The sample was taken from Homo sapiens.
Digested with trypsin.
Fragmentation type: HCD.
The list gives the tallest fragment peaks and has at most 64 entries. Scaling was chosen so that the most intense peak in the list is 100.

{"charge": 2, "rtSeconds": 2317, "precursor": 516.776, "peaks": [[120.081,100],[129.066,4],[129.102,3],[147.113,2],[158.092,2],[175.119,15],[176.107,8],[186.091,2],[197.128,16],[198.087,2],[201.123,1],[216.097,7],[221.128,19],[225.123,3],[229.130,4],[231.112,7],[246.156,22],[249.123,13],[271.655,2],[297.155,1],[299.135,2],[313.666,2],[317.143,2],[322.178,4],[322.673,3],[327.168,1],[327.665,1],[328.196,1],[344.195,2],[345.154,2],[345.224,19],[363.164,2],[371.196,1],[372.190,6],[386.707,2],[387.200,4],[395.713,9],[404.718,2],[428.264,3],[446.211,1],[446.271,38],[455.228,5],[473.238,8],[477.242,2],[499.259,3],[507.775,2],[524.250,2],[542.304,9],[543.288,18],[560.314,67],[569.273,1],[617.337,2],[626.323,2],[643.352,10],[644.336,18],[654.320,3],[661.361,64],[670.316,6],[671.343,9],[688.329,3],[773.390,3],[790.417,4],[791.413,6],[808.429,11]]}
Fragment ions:
| m/z | ion |
|---|---|
| 175.119 | y1+ |
| 246.156 | y2+ |
| 345.224 | y3+ |
| 446.271 | y4+ |
| 560.314 | y5+ |
| 661.361 | y6+ |
| 808.429 | y7+ |
| 404.718 | y7++ |
| 225.123 | b2+ |
| 372.190 | b3+ |
| 473.238 | b4+ |
| 688.329 | b6+ |
| 158.092 | y1-NH3+ |
| 229.130 | y2-NH3+ |
| 328.196 | y3-NH3+ |
| 428.264 | y4-H2O+ |
| 542.304 | y5-H2O+ |
| 543.288 | y5-NH3+ |
| 271.655 | y5-H2O++ |
| 643.352 | y6-H2O+ |
| 644.336 | y6-NH3+ |
| 322.178 | y6-H2O++ |
| 322.673 | y6-NH3++ |
| 790.417 | y7-H2O+ |
| 395.713 | y7-H2O++ |
| 455.228 | b4-H2O+ |
| 569.273 | b5-H2O+ |
| 670.316 | b6-H2O+ |
| 197.128 | a2+ |
| 344.195 | a3+ |
| 507.775 | parent-H2O++ |
| 198.087 | internal TN-H2O |
| 201.123 | internal TV |
| 216.097 | internal TN |
| 221.128 | internal FT-CO |
| 231.112 | internal FT-H2O |
| 249.123 | internal FT |
| 299.135 | internal TNT-H2O |
| 317.143 | internal TNT |
| 345.154 | internal FTN-H2O |
| 363.164 | internal FTN |
| 120.081 | F immonium |
Ranking:
- (pyro)-QIFTNTVAR (very high)
Mods: cyclisation to pyroglutamate on the N-terminus
Molecular formula: C46H73N13O14
Monoisotopic mass: 1031.5400 Da
Backbone bonds with an ion: 7 of 8
Observed mass: 1031.537 Da
Residues whose order the peaks leave open: Q1-I2